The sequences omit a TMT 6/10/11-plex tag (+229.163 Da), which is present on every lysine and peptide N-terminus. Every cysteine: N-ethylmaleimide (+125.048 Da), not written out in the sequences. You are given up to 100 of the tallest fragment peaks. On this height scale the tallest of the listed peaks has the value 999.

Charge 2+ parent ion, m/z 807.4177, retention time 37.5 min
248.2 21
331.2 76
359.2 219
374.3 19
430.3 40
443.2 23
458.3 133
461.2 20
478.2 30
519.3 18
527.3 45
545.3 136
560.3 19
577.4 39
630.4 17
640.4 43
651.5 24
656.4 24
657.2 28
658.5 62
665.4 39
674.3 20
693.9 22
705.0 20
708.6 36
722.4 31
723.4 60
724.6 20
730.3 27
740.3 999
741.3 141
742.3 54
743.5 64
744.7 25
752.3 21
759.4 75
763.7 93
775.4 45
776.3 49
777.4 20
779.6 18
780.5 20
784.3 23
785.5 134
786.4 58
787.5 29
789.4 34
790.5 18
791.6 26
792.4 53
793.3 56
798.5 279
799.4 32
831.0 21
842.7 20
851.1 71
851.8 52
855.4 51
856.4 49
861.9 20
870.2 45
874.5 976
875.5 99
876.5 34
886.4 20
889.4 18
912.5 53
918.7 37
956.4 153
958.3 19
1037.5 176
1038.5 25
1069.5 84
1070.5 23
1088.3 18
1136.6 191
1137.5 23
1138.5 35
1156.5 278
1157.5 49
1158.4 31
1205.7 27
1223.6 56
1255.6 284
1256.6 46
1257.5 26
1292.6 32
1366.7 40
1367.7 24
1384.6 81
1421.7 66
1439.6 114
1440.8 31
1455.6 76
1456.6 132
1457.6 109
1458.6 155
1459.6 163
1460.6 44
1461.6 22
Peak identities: y4 at 478.2, y5 at 577.4, y6 at 740.3, y7 at 855.4, y8 at 956.4, y9 at 1069.5, y10 at 1156.5, y11 at 1255.6, b1 at 359.2, b2 at 458.3, b3 at 545.3, b4 at 658.5, b5 at 759.4, b6 at 874.5, b7 at 1037.5, b8 at 1136.6, b9 at 1223.6, b11 at 1439.6, y4-NH3 at 461.2, y6-H2O at 722.4, y6-NH3 at 723.4, y10-H2O at 1138.5, b3-H2O at 527.3, b4-H2O at 640.4, b10-H2O at 1292.6, b11-H2O at 1421.7, a1 at 331.2, a2 at 430.3, parent-H2O++ at 798.5, y6-NH3 13C at 724.6, b6 13C at 875.5, b7 13C at 1038.5, y9 13C at 1070.5, b8 13C at 1137.5, y10 13C at 1157.5, y11 13C at 1256.6, b11 13C at 1440.8
Call: EVSLTDYVSSER (secure)
Modified residues: only the fixed ones
Elemental formula: C66[13C]4H113N16[15N]O26
Monoisotopic mass: 1612.8147 Da
Precursor mass error: +3.8 ppm
Share of listed intensity explained: 65%
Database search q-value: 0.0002
From protein: 85/88 kDa calcium-independent phospholipase A2 (Pla2g6, P97819)
Residues: 26-37
Organism: Mus musculus
Neutral mass: 1612.821 Da

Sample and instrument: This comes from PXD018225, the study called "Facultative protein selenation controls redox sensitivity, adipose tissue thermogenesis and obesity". Species of origin: Mus musculus. Digestion of the proteins employed trypsin. Instrument = LTQ Orbitrap Velos; fragmentation = CID. Fragments were measured at unit resolution, so match them within 0.5 m/z.